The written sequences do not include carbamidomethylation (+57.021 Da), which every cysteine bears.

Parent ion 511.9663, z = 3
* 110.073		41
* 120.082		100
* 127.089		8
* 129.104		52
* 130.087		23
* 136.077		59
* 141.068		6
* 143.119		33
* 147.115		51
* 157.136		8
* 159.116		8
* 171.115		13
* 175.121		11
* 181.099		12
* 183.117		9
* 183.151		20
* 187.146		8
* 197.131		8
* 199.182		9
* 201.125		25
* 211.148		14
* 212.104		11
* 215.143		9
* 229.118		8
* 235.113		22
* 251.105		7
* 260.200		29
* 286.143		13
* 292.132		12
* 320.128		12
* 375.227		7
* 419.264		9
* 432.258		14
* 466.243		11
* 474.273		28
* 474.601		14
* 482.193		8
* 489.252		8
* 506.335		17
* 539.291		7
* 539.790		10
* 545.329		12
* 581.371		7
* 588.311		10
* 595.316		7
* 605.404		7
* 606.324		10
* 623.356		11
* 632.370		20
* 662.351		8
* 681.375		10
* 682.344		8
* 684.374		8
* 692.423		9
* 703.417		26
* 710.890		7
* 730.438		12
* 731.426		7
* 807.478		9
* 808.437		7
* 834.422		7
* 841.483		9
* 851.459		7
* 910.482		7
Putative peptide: IPLDQGSELHVVVK
Confidence: tentative, 55%
Competing matches: none close
Neutral mass: 1532.877 Da
Peak labels: 110.073 = Imm-H | 129.104 = y1-18 | 130.087 = y1-17 | 147.115 = y1 | 183.151 = a2 | 211.148 = b2 | 539.790 = y10-17^2 | 581.371 = y5 | 595.316 = b11^2 | 606.324 = b6-18 | 710.890 = y13^2

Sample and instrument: Organism of origin: Homo sapiens. Sample conditions: strain: HK-2; material: cells; treatment: sodium oxalate. enzyme=trypsin. Peptides were fragmented with HCD and the spectra were recorded on Q Exactive.